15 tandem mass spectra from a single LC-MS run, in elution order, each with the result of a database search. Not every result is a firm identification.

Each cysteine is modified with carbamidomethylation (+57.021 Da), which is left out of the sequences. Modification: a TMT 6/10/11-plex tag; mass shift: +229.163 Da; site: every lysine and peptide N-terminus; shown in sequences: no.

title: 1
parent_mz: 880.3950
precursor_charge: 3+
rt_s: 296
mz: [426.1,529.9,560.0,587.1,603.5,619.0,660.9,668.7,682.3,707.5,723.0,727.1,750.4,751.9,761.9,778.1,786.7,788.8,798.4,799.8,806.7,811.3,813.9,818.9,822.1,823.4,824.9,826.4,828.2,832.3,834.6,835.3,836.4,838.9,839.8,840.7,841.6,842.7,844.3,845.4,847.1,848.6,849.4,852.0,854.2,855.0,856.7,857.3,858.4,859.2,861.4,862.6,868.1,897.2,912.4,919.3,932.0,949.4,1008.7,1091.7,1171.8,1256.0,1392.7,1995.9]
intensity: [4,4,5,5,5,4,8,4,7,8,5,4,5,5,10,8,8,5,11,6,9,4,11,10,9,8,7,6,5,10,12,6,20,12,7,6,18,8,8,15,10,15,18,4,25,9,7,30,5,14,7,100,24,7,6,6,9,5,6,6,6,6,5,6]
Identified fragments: none
Candidate: no confident match

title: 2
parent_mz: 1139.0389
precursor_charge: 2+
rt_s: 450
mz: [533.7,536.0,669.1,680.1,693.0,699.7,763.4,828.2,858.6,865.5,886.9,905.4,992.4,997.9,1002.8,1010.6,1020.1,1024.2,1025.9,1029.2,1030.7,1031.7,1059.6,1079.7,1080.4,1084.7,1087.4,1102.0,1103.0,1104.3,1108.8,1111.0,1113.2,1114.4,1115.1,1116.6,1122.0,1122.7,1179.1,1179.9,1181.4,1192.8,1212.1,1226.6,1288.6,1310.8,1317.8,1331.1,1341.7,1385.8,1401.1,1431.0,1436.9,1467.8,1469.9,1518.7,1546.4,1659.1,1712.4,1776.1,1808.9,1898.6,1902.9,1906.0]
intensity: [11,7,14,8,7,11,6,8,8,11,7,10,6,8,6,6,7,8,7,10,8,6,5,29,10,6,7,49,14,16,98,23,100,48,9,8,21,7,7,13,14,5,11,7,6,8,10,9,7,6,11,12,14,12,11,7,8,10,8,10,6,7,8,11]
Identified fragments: none
Candidate: unknown

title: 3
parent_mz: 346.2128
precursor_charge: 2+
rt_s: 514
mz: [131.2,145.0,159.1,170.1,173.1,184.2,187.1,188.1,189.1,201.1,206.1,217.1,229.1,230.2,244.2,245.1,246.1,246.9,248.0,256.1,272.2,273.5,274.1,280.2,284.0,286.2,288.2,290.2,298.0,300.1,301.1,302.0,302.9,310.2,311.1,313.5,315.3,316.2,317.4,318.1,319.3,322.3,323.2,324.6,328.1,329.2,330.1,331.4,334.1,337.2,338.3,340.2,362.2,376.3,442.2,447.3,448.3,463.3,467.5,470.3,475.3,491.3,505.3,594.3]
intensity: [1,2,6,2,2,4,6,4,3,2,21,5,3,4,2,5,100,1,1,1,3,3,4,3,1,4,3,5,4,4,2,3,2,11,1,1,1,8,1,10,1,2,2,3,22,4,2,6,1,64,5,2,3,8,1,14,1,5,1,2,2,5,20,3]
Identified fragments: none
Candidate: unknown

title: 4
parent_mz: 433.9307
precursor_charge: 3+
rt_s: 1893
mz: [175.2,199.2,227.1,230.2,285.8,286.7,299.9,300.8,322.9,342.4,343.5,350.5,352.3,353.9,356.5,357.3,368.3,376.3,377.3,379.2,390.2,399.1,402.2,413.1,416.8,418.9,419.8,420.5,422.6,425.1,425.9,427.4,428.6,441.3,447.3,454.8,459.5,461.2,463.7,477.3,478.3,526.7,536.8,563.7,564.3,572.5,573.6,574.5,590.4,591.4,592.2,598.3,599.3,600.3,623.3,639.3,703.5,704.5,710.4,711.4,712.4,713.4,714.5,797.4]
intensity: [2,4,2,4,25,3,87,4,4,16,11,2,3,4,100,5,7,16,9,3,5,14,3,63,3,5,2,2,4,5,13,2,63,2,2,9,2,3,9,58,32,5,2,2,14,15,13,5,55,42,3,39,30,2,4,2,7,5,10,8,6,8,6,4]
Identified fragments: none
Candidate: no reliable match

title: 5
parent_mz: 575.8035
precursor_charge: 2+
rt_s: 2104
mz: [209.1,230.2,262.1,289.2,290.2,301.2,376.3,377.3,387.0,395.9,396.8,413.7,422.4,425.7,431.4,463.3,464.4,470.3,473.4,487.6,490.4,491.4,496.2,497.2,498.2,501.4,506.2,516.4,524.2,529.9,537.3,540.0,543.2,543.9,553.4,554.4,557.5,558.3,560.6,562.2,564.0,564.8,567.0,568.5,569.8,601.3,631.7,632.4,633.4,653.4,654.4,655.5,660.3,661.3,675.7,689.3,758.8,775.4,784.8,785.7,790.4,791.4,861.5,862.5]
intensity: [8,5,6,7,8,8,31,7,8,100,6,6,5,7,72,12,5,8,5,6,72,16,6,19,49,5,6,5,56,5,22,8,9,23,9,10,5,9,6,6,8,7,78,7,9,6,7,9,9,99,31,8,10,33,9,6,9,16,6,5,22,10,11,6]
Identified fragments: none
Candidate: none found

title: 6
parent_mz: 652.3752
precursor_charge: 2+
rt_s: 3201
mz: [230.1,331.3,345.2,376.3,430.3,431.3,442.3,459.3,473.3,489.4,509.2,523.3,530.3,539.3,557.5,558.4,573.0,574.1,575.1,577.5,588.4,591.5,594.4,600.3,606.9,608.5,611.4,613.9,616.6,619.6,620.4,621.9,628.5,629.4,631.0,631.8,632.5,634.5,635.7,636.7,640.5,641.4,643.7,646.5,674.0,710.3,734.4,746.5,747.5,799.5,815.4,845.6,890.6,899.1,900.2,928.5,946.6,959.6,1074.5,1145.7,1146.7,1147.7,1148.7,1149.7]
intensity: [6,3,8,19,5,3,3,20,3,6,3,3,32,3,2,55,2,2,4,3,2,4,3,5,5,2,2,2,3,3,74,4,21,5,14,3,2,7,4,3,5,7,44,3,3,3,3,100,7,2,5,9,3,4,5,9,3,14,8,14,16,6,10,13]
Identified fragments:
- b1+, 345.2
- y1+, 376.3
- b2-NH3+, 442.3
- b2+, 459.3
- y2+, 489.4
- a3+, 530.3
- b3+, 558.4
- y3-NH3+, 632.5
- precursor-H2O++, 643.7
- y4+, 746.5
- y4+ 13C, 747.5
- b5+, 815.4
- y5+, 845.6
- b6+, 928.5
- y6+, 959.6
Candidate: DNVPCLK
Certainty: leaning
Other contenders: n/a

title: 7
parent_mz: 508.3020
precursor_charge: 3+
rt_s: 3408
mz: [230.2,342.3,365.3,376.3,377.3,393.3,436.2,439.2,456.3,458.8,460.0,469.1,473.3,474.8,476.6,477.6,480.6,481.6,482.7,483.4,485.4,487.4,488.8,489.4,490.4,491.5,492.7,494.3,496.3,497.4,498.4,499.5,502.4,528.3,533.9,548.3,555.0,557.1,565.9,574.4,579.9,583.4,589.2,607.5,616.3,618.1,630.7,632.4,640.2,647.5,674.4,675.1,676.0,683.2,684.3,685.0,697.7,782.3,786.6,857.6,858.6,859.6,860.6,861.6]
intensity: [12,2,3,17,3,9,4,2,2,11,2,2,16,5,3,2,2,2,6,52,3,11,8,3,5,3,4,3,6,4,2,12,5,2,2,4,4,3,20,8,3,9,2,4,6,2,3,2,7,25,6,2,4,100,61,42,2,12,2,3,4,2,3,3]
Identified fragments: none
Candidate: unknown

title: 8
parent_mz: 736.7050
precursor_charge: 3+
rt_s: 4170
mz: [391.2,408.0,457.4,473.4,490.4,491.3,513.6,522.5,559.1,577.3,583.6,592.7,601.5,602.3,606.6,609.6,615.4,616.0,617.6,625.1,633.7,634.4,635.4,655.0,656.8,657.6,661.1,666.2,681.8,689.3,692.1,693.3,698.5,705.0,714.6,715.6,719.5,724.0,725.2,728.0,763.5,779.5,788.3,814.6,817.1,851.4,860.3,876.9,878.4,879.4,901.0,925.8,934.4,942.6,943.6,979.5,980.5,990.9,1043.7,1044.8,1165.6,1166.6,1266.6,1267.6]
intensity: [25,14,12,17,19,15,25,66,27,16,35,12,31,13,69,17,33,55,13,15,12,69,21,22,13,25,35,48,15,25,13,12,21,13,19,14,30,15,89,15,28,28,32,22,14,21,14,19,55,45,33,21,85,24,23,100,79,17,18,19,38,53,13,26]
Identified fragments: none
Candidate: no confident match

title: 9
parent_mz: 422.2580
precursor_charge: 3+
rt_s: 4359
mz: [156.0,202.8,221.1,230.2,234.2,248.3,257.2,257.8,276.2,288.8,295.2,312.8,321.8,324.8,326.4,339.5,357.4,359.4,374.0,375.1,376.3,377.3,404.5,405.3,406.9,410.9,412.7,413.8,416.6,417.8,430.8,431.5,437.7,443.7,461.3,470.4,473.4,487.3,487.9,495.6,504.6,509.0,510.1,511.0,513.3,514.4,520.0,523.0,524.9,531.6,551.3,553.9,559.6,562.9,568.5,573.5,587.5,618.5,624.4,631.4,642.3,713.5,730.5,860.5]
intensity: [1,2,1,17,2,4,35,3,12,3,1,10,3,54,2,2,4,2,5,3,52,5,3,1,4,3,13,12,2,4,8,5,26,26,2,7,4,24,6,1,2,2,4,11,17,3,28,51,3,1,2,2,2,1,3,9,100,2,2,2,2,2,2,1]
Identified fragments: none
Candidate: unassigned

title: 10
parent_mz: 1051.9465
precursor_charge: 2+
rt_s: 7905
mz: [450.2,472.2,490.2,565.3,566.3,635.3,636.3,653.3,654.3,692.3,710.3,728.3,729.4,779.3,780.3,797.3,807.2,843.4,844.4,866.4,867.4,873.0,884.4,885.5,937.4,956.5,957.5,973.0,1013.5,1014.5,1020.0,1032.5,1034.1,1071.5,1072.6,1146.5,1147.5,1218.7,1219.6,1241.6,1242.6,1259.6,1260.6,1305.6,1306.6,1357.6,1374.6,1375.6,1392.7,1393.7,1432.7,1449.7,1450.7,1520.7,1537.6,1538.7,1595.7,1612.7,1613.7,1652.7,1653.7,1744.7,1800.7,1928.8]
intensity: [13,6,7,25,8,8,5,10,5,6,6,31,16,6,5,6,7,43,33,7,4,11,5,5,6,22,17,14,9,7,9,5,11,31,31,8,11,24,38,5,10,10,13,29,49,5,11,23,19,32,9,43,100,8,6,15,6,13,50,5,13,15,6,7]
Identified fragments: none
Candidate: no confident match

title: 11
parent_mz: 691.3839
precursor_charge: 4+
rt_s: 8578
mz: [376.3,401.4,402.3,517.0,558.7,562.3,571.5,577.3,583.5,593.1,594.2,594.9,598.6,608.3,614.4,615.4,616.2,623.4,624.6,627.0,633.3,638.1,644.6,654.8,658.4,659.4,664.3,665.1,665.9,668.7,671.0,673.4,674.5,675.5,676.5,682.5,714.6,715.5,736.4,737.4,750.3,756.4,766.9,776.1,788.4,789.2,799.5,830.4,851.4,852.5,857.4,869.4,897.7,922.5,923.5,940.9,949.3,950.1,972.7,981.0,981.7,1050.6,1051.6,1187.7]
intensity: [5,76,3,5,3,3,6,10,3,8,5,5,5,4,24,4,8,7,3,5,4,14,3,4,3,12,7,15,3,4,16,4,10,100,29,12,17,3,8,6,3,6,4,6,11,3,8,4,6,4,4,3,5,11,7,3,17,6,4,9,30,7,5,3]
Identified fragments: none
Candidate: not identified

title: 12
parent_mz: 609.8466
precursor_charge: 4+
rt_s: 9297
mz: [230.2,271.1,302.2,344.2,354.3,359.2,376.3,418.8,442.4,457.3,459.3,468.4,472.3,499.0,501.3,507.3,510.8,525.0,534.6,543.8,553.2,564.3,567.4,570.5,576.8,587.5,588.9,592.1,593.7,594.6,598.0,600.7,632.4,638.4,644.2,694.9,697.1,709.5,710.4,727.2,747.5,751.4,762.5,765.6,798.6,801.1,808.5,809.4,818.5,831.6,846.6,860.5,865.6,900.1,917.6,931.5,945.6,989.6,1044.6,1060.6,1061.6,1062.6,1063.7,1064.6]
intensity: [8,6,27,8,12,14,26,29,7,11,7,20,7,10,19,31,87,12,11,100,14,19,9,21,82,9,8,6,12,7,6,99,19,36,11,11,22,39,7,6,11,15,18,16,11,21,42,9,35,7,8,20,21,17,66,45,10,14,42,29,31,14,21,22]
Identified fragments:
- b1+, 344.2
- b4++, 354.3
- y1-NH3+, 359.2
- y1+, 376.3
- b5++, 418.8
- b2+, 457.3
- b6++, 468.4
- y2+, 507.3
- b11+++, 510.8
- b7++, 525.0
- y12+++, 534.6
- b12+++, 543.8
- b3+, 570.5
- b13+++, 576.8
- y8++, 587.5
- b14+++, 600.7
- b9++, 632.4
- y3+, 638.4
- b15+++ or y9++, 644.2
- y10++, 694.9
- b10++, 697.1
- y4+, 709.5
- y4+ 13C, 710.4
- y11++, 751.4
- b11++, 765.6
- y12++, 801.1
- y5+, 808.5
- y5+ 13C, 809.4
- b5-H2O+, 818.5
- y13++, 865.6
- b14++, 900.1
- b6-H2O+, 917.6
- y7+, 1044.6
Candidate: NILHEVITNEHVVAMMK
Certainty: fairly confident
Other contenders: n/a
PTMs: only the fixed ones

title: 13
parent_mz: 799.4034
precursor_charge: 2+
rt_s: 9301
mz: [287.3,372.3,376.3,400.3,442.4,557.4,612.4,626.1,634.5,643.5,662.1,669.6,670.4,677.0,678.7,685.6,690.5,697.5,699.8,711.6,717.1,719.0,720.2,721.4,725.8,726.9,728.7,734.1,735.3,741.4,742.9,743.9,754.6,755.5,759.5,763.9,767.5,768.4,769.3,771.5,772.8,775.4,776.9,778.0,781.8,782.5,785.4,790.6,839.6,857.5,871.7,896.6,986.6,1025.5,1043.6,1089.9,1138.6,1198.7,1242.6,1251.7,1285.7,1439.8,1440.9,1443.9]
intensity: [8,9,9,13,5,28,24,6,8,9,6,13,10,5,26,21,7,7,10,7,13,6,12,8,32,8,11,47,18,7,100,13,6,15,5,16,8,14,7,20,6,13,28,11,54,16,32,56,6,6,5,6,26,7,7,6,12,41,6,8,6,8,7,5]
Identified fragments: none
Candidate: no confident match

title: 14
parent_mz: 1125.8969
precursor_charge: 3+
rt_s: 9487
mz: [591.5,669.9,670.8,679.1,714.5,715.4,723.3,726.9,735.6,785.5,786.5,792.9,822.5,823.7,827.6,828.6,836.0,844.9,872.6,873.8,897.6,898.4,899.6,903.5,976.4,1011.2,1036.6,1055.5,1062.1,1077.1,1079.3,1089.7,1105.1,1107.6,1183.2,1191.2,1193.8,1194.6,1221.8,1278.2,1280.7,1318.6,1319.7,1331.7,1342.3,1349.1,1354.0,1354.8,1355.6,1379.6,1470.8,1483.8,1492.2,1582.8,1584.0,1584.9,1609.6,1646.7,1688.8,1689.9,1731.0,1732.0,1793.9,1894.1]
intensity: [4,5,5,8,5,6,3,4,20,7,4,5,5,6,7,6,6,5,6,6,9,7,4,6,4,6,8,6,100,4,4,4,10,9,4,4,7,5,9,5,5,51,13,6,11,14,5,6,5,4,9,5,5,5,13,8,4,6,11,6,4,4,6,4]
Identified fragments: none
Candidate: none found

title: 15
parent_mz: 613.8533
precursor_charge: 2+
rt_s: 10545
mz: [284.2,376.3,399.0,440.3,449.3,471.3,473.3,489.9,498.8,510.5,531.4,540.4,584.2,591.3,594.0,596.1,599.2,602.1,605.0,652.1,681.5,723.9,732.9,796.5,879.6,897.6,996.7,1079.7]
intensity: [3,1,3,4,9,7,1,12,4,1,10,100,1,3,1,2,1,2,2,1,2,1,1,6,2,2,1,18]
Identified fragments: none
Candidate: not identified

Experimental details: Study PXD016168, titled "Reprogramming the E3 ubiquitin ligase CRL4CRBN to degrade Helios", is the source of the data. The sample derives from Homo sapiens. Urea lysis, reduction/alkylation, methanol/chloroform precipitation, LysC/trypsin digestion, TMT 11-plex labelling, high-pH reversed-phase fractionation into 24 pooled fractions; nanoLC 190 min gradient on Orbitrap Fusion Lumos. Conditions of this sample: run type: fraction series; strain: Jurkat; material: cells; health: T-cell acute lymphoblastic leukemia cell line; time: 4 hours; tmt channels: vehicle (DMSO) x3, ALV1 1 µM, ALV2 1 µM; fraction: 10. The enzyme used for digestion was trypsin. Instrument used: Orbitrap Fusion Lumos. Fragmentation used: CID. Fragment tolerance: 0.5 m/z.